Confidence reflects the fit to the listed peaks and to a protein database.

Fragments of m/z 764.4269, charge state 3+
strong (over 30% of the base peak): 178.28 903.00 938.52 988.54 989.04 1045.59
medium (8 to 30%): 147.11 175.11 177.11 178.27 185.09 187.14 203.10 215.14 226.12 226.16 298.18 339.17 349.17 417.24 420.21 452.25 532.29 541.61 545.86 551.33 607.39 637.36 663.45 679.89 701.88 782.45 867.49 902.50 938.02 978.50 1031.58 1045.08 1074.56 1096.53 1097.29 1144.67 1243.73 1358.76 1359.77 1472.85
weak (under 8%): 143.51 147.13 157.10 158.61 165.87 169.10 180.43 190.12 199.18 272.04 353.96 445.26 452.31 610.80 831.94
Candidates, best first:
1. TTITAANFIDVIITRQIASDK | 99%
Molecular formula: C101H171N27O33 | Error: +2.4 ppm | Share of listed intensity explained: 52% | Neutral mass: 2290.259 Da | Stretches of unproven order: A6-I9, I13-I17, S19-D20
Peak identities: y1 = 147.11; a2 = 175.11; b2-H2O = 185.09; b2 = 203.10; b3-H2O = 298.18; y3 = 349.17; b4 = 417.24; y4 = 420.21; y12++ = 679.89; y16++ = 902.50; y16++ 13C = 903.00; y17++ = 938.02; y17++ 13C = 938.52; y18++ = 988.54; y18++ 13C = 989.04; y9 = 1031.58; y19++ = 1045.08; y19++ 13C = 1045.59; y10 = 1144.67; y11 = 1243.73; y12 = 1358.76; y12 13C = 1359.77

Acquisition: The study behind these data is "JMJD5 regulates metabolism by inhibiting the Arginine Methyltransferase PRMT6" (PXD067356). Species listed for the study: Homo sapiens and Mus musculus. Conditions of this sample: genotype: JMJD5 catalytically dead mutant. Proteolysis was carried out with trypsin. Spectra from Orbitrap Fusion Lumos, fragmentation method HCD.